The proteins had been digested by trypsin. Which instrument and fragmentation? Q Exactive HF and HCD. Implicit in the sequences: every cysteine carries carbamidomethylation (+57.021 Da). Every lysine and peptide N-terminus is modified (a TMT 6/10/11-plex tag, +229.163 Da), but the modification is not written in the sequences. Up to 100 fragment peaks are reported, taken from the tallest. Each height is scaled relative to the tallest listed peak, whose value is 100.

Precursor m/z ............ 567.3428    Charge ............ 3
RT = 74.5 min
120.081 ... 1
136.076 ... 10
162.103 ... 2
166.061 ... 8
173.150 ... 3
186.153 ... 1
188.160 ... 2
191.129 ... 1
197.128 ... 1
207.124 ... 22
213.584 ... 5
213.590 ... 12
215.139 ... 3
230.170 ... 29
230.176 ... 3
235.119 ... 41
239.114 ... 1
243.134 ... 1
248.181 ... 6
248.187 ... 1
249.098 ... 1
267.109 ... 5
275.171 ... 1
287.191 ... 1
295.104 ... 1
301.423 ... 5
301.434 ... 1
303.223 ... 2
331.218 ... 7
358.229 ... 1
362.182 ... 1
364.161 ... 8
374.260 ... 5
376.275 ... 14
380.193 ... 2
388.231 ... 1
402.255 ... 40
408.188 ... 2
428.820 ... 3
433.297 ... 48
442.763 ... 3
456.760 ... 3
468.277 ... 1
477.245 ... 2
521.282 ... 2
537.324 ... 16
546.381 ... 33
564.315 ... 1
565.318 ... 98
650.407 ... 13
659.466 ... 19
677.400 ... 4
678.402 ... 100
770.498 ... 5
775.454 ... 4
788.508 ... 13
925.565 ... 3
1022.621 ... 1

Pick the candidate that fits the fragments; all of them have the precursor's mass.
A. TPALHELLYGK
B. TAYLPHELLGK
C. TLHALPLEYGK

Answer: B
Ion types: b and y; matched: 3 for A, 14 for B and 4 for C.

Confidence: 0.99
Peak assignments: Y immonium 136.08; int(PH-CO) 207.12; int(EL-CO) 215.14; tag ion 230.17; int(PH) 235.12; int(HE-CO) 239.11; int(EL) 243.13; int(HE-H2O) 249.10; int(HE) 267.11; a1 303.22; b1 331.22; int(HEL-H2O) 362.18; int(PHE) 364.16; a2 374.26; y1 376.28; int(HEL) 380.19; b2 402.26; y2 433.30; b6 2+ 456.76; int(LPHE) 477.25; b7 2+ 521.28; a3 537.32; y3 546.38; b3 565.32; a4 650.41; y4 659.47; b4 678.40; y5-H2O 770.50; b5 775.45; y5 788.51; y6 925.57; y7 1022.62